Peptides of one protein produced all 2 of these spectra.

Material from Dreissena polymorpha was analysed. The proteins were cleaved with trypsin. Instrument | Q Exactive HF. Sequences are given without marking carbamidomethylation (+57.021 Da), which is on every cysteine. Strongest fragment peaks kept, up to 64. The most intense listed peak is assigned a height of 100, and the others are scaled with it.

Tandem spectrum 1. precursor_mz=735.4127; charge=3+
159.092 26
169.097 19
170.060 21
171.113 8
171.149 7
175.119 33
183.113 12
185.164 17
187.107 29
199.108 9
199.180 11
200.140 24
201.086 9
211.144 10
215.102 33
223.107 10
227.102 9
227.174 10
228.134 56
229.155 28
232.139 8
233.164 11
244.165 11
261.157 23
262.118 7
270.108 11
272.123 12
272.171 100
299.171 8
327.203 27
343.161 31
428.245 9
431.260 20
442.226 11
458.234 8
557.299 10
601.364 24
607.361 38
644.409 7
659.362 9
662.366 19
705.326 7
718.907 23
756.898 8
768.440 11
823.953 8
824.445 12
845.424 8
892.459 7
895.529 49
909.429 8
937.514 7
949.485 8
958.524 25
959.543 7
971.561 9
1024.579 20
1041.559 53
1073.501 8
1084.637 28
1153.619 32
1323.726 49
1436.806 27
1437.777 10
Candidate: VDVGAVQVLGLEEPIKVGEPR 99%
Identified fragments:
159.092 26 none
169.097 19 none
170.060 21 none
171.113 8 int AV
171.149 7 none
175.119 33 y1
183.113 12 none
185.164 17 none
187.107 29 a2
199.108 9 int EP-CO
199.180 11 none
200.140 24 int VQ-CO
201.086 9 none
211.144 10 int PI
215.102 33 b2
223.107 10 none
227.102 9 int EP
227.174 10 none
228.134 56 int VQ
229.155 28 none
232.139 8 none
233.164 11 none
244.165 11 none
261.157 23 none
262.118 7 none
270.108 11 none
272.123 12 int DVG
272.171 100 y2
299.171 8 int AVQ
327.203 27 int VQV
343.161 31 int DVGA
428.245 9 none
431.260 20 none
442.226 11 b5
458.234 8 y4
557.299 10 y5
601.364 24 none
607.361 38 none
644.409 7 none
659.362 9 none
662.366 19 y12 2+
705.326 7 none
718.907 23 y13 2+
756.898 8 none
768.440 11 none
823.953 8 y15-NH3 2+
824.445 12 none
845.424 8 none
892.459 7 none
895.529 49 y8
909.429 8 none
937.514 7 y18-NH3 2+
949.485 8 none
958.524 25 b19-NH3 2+
959.543 7 none
971.561 9 none
1024.579 20 y9
1041.559 53 none
1073.501 8 none
1084.637 28 none
1153.619 32 y10
1323.726 49 y12
1436.806 27 y13
1437.777 10 none

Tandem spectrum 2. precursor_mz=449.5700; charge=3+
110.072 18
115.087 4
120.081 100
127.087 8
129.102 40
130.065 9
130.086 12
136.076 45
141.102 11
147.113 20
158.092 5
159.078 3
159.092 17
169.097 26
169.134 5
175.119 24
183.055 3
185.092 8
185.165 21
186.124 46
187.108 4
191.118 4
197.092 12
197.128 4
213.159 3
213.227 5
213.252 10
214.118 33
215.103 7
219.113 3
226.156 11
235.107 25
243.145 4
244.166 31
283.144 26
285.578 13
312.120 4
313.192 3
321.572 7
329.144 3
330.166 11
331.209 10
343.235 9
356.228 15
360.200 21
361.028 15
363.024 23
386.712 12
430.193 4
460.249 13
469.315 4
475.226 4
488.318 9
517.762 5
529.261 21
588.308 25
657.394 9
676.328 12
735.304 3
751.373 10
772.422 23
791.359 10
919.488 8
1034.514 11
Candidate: VNVDFN[+0.9840]GKEVPK 99%
Identified fragments:
110.072 18 none
115.087 4 none
120.081 100 immonium F
127.087 8 none
129.102 40 y1-H2O
130.065 9 none
130.086 12 y1-NH3
136.076 45 none
141.102 11 none
147.113 20 y1
158.092 5 none
159.078 3 none
159.092 17 none
169.097 26 none
169.134 5 none
175.119 24 none
183.055 3 none
185.092 8 none
185.165 21 none
186.124 46 a2
187.108 4 none
191.118 4 none
197.092 12 b2-NH3
197.128 4 none
213.159 3 none
213.227 5 none
213.252 10 none
214.118 33 b2
215.103 7 none
219.113 3 none
226.156 11 y2-H2O
235.107 25 none
243.145 4 none
244.166 31 y2
283.144 26 none
285.578 13 none
312.120 4 none
313.192 3 none
321.572 7 none
329.144 3 int NVD
330.166 11 none
331.209 10 none
343.235 9 y3
356.228 15 none
360.200 21 none
361.028 15 none
363.024 23 none
386.712 12 y7 2+
430.193 4 int N[+0.9840]GKE
460.249 13 y8 2+
469.315 4 none
475.226 4 none
488.318 9 none
517.762 5 y9 2+
529.261 21 none
588.308 25 none
657.394 9 y6
676.328 12 none
735.304 3 none
751.373 10 none
772.422 23 y7
791.359 10 none
919.488 8 y8
1034.514 11 y9

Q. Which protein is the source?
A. Uncharacterized protein (DPMN_118122, A0A9D4JN80).